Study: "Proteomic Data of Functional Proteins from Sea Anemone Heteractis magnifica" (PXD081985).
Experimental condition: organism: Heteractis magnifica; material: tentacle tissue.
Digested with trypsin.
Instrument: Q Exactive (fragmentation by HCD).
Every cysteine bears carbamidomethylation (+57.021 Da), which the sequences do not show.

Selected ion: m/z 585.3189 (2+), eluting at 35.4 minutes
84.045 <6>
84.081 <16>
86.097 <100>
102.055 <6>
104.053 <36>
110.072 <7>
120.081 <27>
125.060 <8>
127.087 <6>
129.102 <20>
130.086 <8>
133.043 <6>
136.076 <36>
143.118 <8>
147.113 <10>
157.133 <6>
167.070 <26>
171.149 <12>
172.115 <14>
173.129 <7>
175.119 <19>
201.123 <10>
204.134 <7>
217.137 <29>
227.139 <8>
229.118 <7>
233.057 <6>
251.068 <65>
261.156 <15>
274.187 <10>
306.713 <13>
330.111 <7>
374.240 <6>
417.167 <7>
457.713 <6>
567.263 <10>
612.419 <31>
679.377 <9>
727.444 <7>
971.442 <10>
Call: (-17.03)-QSMLDPVLKR - 90%
Backbone bonds with an ion: 4 of 9
Fragment annotation:
84.045 a1+
84.081 imm(K-NH3)
86.097 imm(L/I)
104.053 imm(M)
175.119 y1+
306.713 y5++
330.111 b3+
612.419 y5+
727.444 y6+